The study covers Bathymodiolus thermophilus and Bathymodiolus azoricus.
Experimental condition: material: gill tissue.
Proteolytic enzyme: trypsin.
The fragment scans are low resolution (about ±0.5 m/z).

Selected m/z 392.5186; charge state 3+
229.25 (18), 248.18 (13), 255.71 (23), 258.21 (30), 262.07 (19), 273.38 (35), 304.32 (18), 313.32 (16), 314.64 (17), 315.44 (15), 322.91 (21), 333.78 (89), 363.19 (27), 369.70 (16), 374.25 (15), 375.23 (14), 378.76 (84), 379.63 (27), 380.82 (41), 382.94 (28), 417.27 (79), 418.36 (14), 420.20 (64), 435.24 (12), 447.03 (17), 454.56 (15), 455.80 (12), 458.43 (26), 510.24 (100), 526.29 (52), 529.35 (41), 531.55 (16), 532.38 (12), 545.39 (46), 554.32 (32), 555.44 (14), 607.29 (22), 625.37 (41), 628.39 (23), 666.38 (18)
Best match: KYQMDFDTK
Probability: 0.98
Modifications: none; Formula: C52H78N12O17S; Theoretical neutral mass: 1174.5329 Da; Precursor error: +0.9 ppm; Explained intensity: 39%; Bond coverage: 5 of 8; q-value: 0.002; Observed mass: 1174.534 Da; Order not fixed by the main ion series: K1-Q3, T8-K9
Matched peaks: 248.18 = y2 | 363.19 = y3 | 510.24 = y4 | 255.71 = y4^2 | 625.37 = y5 | 313.32 = y5^2 | 378.76 = y6^2 | 420.20 = b3 | 666.38 = b5 | 333.78 = b5^2